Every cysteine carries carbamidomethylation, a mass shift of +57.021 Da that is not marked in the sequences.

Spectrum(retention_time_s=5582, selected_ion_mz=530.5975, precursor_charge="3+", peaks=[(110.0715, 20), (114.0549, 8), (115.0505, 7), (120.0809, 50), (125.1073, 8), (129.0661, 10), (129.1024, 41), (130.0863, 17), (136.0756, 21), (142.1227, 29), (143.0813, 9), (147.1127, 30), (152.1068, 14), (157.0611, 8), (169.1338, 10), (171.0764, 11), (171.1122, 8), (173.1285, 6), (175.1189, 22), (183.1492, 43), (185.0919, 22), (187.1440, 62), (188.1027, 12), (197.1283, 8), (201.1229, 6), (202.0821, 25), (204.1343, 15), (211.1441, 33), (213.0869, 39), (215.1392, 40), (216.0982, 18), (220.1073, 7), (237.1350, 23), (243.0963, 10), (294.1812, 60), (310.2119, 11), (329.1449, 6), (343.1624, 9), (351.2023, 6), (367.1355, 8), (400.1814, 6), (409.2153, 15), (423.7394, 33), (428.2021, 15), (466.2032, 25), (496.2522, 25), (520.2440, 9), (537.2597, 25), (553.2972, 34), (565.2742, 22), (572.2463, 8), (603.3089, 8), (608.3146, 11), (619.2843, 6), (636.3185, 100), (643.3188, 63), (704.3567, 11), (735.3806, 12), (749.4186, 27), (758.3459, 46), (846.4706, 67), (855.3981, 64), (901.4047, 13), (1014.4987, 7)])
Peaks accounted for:
y1 +R	175.1189
y3 +AY	409.2153
y4 +S	496.2522
y5 +F	643.3188
y6 +D	758.3459
y7 +P	855.3981
y7^2+	428.2021
b2 +VH	237.1350
b4 +ND	466.2032
b5 +V	565.2742
b6 +A	636.3185
b7 +V	735.3806
b6-17	619.2843
a6	608.3146
NDV internal	329.1449
HND internal	367.1355
NDVA internal	400.1814
immonium H	110.0715
immonium F	120.0809
immonium Y	136.0756
Interpretation: VHNDVAVPDFSAYR - 99%
Mods: none | Formula: C71H104N20O22 | Precursor error: +4.6 ppm | Bond coverage: 10 of 13 | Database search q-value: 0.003 | Stretches of unproven order: V1-H2, N3-D4, A12-Y13

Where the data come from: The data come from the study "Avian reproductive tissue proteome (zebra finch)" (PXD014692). The material is from Taeniopygia guttata. The sample: run type: fraction series; extract: RIPA buffer protein extract, SDS-PAGE in-gel tryptic digest. Cleavage enzyme: trypsin. Recorded with HCD fragmentation (instrument: Q Exactive).